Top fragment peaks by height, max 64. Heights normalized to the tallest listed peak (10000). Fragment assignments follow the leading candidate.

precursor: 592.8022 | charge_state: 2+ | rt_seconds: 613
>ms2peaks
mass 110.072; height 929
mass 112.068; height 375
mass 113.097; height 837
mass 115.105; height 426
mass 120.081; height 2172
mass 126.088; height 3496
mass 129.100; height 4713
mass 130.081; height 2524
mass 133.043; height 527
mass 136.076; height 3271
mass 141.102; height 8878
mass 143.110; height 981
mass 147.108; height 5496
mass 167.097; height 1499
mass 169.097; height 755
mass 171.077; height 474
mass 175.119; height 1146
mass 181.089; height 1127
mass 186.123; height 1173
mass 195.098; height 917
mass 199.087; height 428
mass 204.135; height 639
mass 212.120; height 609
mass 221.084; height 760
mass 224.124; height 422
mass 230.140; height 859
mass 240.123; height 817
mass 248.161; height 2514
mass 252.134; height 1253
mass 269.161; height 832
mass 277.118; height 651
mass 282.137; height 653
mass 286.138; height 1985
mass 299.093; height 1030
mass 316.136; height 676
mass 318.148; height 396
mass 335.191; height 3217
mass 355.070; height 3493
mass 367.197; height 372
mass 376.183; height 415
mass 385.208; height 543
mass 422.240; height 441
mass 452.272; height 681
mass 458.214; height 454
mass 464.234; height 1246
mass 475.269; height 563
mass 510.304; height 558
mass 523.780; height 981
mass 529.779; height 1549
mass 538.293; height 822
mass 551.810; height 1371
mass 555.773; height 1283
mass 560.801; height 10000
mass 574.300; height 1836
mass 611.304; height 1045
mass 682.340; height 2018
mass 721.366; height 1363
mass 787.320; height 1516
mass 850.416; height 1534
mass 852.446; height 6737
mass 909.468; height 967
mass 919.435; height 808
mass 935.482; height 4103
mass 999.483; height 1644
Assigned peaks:
m/z 248.161: y2 +TK
m/z 335.191: y3 +S
m/z 464.234: y4 +E
m/z 611.304: y5 +F
m/z 682.340: y6 +A
m/z 852.446: y8 +GL
m/z 999.483: y9 +M(ox)
m/z 574.300: b5
m/z 721.366: b6 +F
m/z 850.416: b7 +E
m/z 935.482: y9-CH4SO
m/z 269.161: b2-CH4SO
m/z 316.136: b2-NH3
m/z 510.304: b5-CH4SO
m/z 919.435: b8-H2O
m/z 560.801: prec-CH4SO^2
m/z 318.148: int. M(ox)GL
m/z 120.081: imm(F)
Matches: {"K(cam)M(ox)GLAFESTK": "60%", "(cam)-KM(ox)GLAFESTK": "30%"}
Same sequence; the site is what is uncertain.
Source protein: Apolipoprotein B-100 (APOB, P04114); Protein positions: 305-314; Observed mass: 1183.590 Da

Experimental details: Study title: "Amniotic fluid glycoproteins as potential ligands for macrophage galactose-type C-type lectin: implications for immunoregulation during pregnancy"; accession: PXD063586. Sample origin: Homo sapiens. Sample conditions: material: amniotic fluid. Proteins were proteolysed with trypsin. MS/MS acquired on Orbitrap Exploris 480.